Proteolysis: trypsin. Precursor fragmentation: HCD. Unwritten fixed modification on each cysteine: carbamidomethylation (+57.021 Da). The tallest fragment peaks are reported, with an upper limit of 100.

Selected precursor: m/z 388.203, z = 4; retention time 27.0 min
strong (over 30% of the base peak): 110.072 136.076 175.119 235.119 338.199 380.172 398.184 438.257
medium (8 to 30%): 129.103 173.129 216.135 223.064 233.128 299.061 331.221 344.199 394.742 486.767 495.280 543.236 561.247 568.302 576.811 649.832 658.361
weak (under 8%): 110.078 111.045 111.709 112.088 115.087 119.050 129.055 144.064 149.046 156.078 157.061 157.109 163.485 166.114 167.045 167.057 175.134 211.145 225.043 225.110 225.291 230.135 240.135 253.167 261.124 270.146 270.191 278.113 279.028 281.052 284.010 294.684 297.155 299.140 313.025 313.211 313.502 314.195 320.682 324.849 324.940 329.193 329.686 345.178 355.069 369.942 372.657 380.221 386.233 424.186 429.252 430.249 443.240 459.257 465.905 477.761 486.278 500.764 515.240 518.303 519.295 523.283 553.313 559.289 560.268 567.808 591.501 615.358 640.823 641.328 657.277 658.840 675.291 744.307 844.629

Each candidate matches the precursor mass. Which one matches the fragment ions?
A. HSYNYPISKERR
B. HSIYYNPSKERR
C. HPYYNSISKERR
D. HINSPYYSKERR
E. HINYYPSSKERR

C = HPYYNSISKERR. Count of matched b and y ions: 6 for A, 5 for B, 13 for C, 5 for D and 6 for E.

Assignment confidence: near certain, 99%
Interpreted peaks:
imm H	110.07
imm R-17	112.09
imm Y	136.08
y1-18	157.11
y2^2	166.11
y1	175.12
int SK	216.14
int PY-28	233.13
b2	235.12
int PY	261.12
int YN	278.11
y4^2	294.68
y2-18	313.21
y2-17	314.20
y5-18^2	329.19
y5-17^2	329.69
y2	331.22
y5^2	338.20
int SKE	345.18
b6-18^2	372.66
b3-18	380.17
y6-17^2	386.23
y6^2	394.74
b3	398.18
int PYY	424.19
y7-18^2	429.25
y7^2	438.26
y3-17	443.24
y8-18^2	486.28
y8-17^2	486.77
y8^2	495.28
b4-18	543.24
b4	561.25
y9-18^2	567.81
y9-17^2	568.30
y9^2	576.81
y10-17^2	649.83
b5-18	657.28
y5-17	658.36
b5	675.29
b6-18	744.31